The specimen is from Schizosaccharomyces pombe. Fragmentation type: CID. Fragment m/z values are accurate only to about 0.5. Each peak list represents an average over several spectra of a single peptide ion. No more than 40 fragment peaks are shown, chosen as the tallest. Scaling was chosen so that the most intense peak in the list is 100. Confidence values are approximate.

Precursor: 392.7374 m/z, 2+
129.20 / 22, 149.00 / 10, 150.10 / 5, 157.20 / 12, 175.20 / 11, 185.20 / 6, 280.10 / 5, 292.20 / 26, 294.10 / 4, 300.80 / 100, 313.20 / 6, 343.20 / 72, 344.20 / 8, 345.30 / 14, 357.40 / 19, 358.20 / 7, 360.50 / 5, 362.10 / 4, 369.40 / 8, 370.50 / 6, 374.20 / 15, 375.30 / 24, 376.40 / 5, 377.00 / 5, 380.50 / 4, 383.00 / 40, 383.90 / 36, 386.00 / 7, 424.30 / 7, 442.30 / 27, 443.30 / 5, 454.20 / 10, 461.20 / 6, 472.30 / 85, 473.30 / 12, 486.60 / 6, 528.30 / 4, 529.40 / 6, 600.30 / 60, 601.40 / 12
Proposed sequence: ALKEPAR [almost certain, 99%]
Share of listed intensity explained: 61%; Cleavages seen: 5 of 6
Peak labels: 175.20 y1 +R, 343.20 y3 +PA, 472.30 y4 +E, 600.30 y5 +K, 300.80 y5^2, 357.40 y6^2 +L, 185.20 b2 +AL, 313.20 b3 +K, 442.30 b4 +E, 454.20 y4-H2O, 424.30 b4-H2O, 157.20 a2 or y1-H2O, 443.30 b4 iso1, 473.30 y4 iso1, 601.40 y5 iso1